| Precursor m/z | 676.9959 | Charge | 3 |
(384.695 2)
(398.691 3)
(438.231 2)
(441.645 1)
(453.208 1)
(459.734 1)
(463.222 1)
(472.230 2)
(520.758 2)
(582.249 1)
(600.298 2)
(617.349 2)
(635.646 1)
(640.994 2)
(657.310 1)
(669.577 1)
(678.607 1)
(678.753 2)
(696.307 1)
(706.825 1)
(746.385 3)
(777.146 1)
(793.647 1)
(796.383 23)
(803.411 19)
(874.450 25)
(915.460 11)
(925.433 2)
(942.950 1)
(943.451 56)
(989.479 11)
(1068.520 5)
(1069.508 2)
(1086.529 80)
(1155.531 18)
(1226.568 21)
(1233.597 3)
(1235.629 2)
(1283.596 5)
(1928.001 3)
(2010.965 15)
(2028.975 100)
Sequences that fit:
1. DSLHEK[hydroxyisobutyryl]FPDAGEDELLK (90%)
Mods: hydroxyisobutyrylation on K6 | Molecular formula: C89H137N21O33 | Monoisotopic mass: 2027.9688 Da | Intensity explained: 91% | Protein: Ras GTPase-activating-like protein IQGAP1 (Iqgap1, Q9JKF1) | Observed mass: 2027.966 Da
Peak identities:
| m/z | ion |
|---|---|
| 398.69 | b(6)^2 |
| 453.21 | b(4) |
| 463.22 | b(7)-18^2 |
| 472.23 | b(7)^2 |
| 520.76 | b(8)^2 |
| 582.25 | b(5) |
| 617.35 | y(5) |
| 706.83 | b(12)^2 |
| 746.39 | y(6) |
| 796.38 | b(6) |
| 803.41 | y(7) |
| 874.45 | y(8) |
| 915.46 | a(7) |
| 925.43 | b(7)-18 |
| 943.45 | b(7) |
| 989.48 | y(9) |
| 1068.52 | y(10)-18 |
| 1069.51 | y(10)-17 |
| 1086.53 | y(10) |
| 1155.53 | b(9) |
| 1226.57 | b(10) |
| 1233.60 | y(11) |
| 1283.60 | b(11) |
| 2028.98 | prec |

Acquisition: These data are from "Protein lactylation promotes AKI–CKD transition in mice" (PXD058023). Species of origin: Mus musculus. Enzyme: trypsin. The experiment used timsTOF Pro as its mass spectrometer. Fragment m/z values are singly charged equivalents where a charge could be assigned, and as recorded otherwise.